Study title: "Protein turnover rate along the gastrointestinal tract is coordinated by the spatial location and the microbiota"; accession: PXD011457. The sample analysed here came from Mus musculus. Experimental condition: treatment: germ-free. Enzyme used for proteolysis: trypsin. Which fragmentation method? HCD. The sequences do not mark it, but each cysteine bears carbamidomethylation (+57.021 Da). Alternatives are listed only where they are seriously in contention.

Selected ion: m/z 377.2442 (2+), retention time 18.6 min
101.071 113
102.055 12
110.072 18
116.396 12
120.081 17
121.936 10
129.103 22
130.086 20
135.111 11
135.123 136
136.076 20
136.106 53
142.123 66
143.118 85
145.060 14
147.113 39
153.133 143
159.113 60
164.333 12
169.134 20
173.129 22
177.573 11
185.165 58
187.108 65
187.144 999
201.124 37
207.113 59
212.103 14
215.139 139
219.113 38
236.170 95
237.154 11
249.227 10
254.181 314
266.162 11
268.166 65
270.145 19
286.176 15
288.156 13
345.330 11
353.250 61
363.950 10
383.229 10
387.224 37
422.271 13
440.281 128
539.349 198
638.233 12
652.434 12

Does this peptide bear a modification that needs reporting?
Yes. To report: a heavy SILAC label on K7.

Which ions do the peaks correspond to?
  153.133 y1
  254.181 y2
  353.250 y3
  440.281 y4
  539.349 y5
  652.434 y6
  215.139 b2
  135.123 y1-H2O
  136.106 y1-NH3
  236.170 y2-H2O
  237.154 y2-NH3
  422.271 y4-H2O
  383.229 b4-H2O
  187.144 a2
  159.113 int(VS-CO)
  173.129 int(VT-CO)
  187.108 int(VS)
  201.124 int(VT)
  268.166 int(VSV-H2O)
  270.145 int(SVT-H2O)
  286.176 int(VSV)
  288.156 int(SVT)
  387.224 int(VSVT)

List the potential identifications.
TLVSVTK[Label:13C(6)]
P(correct): 99%